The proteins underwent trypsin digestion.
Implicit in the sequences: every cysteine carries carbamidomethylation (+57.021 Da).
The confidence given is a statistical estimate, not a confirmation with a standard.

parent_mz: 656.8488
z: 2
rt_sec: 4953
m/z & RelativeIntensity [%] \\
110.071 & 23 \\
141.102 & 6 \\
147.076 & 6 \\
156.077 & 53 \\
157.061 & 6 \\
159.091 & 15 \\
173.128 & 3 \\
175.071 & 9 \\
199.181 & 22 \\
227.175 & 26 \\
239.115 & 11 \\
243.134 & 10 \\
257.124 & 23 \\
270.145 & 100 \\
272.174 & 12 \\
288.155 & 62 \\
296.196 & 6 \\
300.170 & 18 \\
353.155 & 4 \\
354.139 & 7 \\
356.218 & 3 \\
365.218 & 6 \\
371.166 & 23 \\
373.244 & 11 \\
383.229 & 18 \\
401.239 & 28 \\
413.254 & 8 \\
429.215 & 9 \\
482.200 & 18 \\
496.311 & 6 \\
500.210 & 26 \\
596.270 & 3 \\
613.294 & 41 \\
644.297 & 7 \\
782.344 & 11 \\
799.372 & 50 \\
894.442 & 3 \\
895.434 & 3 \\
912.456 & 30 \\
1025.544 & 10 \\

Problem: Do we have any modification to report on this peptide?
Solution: None.

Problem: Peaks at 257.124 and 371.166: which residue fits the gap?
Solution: For a gap of 114.042, the match is asparagine (N), with residue mass 114.043.

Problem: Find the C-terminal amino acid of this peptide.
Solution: H, that is, histidine.

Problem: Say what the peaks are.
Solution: 156.077 [y1 +H], 257.124 [y2 +T], 371.166 [y3 +N], 500.210 [y4 +E], 613.294 [y5 +L], 799.372 [y6 +W], 912.456 [y7 +L], 1025.544 [y8 +L], 175.071 [b2 +SS], 288.155 [b3 +I], 401.239 [b4 +L], 239.115 [y2-H2O], 353.155 [y3-H2O], 354.139 [y3-NH3], 482.200 [y4-H2O], 596.270 [y5-NH3], 782.344 [y6-NH3], 894.442 [y7-H2O], 895.434 [y7-NH3], 157.061 [b2-H2O], 270.145 [b3-H2O], 383.229 [b4-H2O], 496.311 [b5-H2O], 147.076 [a2], 373.244 [a4], 199.181 [IL-CO internal], 227.175 [IL internal], 243.134 [LE internal], 272.174 [LW-CO internal], 300.170 [LW internal], 413.254 [LLW internal], 429.215 [WLE internal], 110.071 [imm H], 159.091 [imm W]

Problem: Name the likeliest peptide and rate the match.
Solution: SSILLWLENTH - secure, 99%